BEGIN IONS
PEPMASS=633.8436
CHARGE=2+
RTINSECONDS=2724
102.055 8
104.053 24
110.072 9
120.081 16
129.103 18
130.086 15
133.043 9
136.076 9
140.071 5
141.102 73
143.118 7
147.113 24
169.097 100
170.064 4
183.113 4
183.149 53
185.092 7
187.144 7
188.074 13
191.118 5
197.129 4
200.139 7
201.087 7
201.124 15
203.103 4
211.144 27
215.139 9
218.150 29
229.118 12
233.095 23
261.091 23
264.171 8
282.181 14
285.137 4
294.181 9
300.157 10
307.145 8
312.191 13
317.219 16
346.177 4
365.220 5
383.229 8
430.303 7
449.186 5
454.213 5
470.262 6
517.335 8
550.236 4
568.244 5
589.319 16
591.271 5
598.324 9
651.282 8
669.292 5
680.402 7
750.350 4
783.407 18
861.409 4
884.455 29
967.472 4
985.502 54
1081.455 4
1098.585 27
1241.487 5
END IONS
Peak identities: 147.113: y1, 218.150: y2, 317.219: y3, 430.303: y4, 517.335: y5, 680.402: y6, 783.407: y7, 884.455: y8, 985.502: y9, 1098.585: y10, 598.324: y11^2, 169.097: b2, 282.181: b3, 383.229: b4, 750.350: b7, 129.103: y1-H2O, 130.086: y1-NH3, 200.139: y2-H2O, 201.124: y2-NH3, 589.319: y11-H2O^2, 264.171: b3-H2O, 365.220: b4-H2O, 141.102: a2, 183.149: int(PL-CO), 185.092: int(TT-H2O), 187.144: int(LT-CO), 197.129: int(LT-H2O), 203.103: int(TT), 211.144: int(PL), 215.139: int(LT), 294.181: int(PLT-H2O), 312.191: int(PLT), 136.076: imm Y
Putative peptide: APLTTCYSLVAK
Confidence: 0.99
Other candidates: none in contention
Precursor error: +2.9 ppm
Bond coverage: 11 of 11
Precursor neutral mass: 1265.673 Da
Residues the ladder does not order: none

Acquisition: Digest: trypsin. The technique used to fragment the peptides was HCD.